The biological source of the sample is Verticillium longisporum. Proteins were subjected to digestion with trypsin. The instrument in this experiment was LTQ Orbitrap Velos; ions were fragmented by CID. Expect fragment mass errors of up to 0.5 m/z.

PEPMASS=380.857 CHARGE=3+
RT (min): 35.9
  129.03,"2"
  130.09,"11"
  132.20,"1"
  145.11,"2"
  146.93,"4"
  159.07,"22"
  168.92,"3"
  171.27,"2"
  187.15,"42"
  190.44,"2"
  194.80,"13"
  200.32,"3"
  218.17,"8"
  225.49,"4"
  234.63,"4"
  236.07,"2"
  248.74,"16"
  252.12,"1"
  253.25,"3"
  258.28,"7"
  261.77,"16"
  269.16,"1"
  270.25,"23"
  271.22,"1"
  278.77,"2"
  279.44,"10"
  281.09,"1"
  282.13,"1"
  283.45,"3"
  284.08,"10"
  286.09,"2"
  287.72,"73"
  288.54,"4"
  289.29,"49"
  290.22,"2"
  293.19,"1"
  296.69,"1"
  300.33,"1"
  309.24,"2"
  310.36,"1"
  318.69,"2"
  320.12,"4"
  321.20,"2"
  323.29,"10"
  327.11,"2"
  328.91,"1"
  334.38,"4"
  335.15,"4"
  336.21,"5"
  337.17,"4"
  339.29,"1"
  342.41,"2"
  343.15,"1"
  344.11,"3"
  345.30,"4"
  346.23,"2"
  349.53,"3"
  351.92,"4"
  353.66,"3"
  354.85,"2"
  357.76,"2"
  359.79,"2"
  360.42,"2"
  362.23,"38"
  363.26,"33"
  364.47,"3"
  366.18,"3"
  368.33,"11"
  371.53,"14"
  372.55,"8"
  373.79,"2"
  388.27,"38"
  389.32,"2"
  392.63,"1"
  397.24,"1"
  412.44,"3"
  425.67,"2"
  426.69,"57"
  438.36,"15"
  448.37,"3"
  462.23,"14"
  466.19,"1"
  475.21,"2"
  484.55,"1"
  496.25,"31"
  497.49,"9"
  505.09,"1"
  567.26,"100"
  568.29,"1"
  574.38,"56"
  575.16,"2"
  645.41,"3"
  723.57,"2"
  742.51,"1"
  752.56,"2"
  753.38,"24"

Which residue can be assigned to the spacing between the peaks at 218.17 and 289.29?
The step is 71.12; alanine (A) has residue mass 71.04 and matches it.

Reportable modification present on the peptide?
The answer is no.

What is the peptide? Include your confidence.
HDGWAWVAAK
Assignment confidence: high, 99%
Other candidates: n/a

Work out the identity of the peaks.
130.09 -> y1-NH3; 159.07 -> immonium W; 194.80 -> y4^2+; 218.17 -> y2; 248.74 -> b4^2+; 253.25 -> b2; 284.08 -> b5^2+; 287.72 -> y5^2+; 289.29 -> y3; 323.29 -> y6^2+; 368.33 -> b6-H2O^2+; 388.27 -> y4; 389.32 -> y4 M+1; 426.69 -> b7^2+; 462.23 -> b8^2+; 496.25 -> b4; 567.26 -> b5; 568.29 -> b5 M+1; 574.38 -> y5; 645.41 -> y6; 753.38 -> b6